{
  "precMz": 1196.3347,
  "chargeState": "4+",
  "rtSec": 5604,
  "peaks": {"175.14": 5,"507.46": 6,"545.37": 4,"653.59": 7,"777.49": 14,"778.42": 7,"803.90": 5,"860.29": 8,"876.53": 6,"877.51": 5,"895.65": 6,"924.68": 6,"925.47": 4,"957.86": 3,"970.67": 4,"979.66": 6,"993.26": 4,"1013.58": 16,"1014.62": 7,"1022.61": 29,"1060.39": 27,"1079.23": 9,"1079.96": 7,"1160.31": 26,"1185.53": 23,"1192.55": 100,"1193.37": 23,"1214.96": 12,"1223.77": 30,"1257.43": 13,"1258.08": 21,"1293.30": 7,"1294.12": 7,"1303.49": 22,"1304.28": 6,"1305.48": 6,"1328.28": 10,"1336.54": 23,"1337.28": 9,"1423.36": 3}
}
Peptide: LFQLNREVDDLEQWIAEREVVAGSHELGQDYEHVTMLQER
Match probability: 90%
Modified residues: none
Molecular formula: C208H321N59O69S
Monoisotopic mass: 4781.3144 Da
Mass error: -1.0 ppm
Share of listed intensity explained: 32%
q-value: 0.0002
Organism: Mus musculus
Residues whose order the peaks leave open: L1-S24, L27-G28, Q29-D30, Y31-E32, T35-M36, L37-E39
Peak annotations:
y1	175.14
y8++	507.46
y4	545.37
y10++	653.59
y6	777.49
y6 13C	778.42
y14++	860.29
y7	876.53
y15++	924.68
y16++	993.26
y8	1013.58
y8 13C	1014.62
b26+++	1022.61
b28+++	1079.23
b30+++	1160.31
b32+++	1257.43
y10	1305.48

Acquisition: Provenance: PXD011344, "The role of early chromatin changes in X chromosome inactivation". The sample under study is from Mus musculus. Recorded for this sample: strain: TX1072 female embryonic stem cell line or derived clone; material: embryonic stem cell nuclear extract; extract: anti-FLAG immunoprecipitation, on-bead digest. The proteins were cleaved with trypsin. The instrument in this experiment was Orbitrap Fusion; ions were fragmented by HCD. Expect fragment mass errors of up to 0.5 m/z.